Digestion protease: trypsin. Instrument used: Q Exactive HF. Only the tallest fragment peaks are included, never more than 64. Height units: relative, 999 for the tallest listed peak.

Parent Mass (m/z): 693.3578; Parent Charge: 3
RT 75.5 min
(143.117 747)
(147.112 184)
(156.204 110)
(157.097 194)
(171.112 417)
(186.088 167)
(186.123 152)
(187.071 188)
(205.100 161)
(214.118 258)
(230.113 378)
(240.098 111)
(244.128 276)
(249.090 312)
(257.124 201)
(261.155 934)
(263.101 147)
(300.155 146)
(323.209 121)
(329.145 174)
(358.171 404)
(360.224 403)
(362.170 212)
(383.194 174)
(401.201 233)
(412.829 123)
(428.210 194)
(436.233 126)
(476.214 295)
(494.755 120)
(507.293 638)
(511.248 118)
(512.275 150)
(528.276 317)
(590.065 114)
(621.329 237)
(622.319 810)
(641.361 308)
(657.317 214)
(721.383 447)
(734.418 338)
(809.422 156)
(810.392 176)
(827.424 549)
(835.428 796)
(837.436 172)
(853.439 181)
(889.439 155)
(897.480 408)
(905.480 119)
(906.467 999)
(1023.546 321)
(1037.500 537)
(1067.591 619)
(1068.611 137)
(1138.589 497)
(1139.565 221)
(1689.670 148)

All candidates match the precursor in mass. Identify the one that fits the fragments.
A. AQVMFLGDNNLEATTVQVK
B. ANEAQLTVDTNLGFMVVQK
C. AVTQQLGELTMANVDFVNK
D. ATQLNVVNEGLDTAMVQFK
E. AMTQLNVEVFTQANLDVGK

Option C.

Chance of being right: 0.99
Assignments: a2 143.117 | y1 147.112 | b2 171.112 | int. AN 186.088 | int. NV-CO 186.123 | int. GE 187.071 | int. NV 214.118 | int. TQ 230.113 | y2-NH3 244.128 | int. QQ 257.124 | y2 261.155 | int. DF 263.101 | int. LGE 300.155 | int. NVD 329.145 | int. TQQ 358.171 | y3 360.224 | int. VDF 362.170 | b4-NH3 383.194 | int. GELT 401.201 | int. QLGE 428.210 | int. NVDF 476.214 | y4 507.293 | b5-NH3 511.248 | b5 528.276 | y5 622.319 | b6 641.361 | y6 721.383 | b8-NH3 810.392 | b8 827.424 | y7 835.428 | y8-NH3 889.439 | y8 906.467 | b10-H2O 1023.546 | y9 1037.500